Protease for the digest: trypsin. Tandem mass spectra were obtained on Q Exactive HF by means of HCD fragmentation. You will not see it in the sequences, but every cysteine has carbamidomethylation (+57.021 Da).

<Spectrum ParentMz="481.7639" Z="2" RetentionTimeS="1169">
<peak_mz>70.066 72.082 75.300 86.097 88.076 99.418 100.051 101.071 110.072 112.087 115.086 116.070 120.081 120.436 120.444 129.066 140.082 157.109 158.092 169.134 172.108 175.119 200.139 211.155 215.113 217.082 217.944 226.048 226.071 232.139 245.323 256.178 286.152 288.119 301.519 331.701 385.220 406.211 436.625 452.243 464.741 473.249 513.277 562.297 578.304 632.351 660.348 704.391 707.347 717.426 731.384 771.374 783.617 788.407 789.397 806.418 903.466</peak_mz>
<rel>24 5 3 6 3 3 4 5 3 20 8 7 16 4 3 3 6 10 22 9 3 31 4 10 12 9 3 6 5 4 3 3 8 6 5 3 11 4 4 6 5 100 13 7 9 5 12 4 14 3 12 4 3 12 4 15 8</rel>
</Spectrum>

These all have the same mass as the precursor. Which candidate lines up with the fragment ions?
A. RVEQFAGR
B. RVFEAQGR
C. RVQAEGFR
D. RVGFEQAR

Answer: A

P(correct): 99%
Ion assignments: 72.08 = imm. V; 101.07 = imm. Q; 112.09 = imm. R-17; 120.08 = imm. F; 129.07 = internal-AG; 157.11 = y1-18; 158.09 = y1-17; 175.12 = y1; 215.11 = y2-17; 232.14 = y2; 256.18 = b2; 286.15 = y3-17; 385.22 = b3; 473.25 = precursor-17^2+; 513.28 = b4; 578.30 = y5; 632.35 = a5; 660.35 = b5; 707.35 = y6; 731.38 = b6; 771.37 = b7-17; 788.41 = b7; 789.40 = y7-17; 806.42 = y7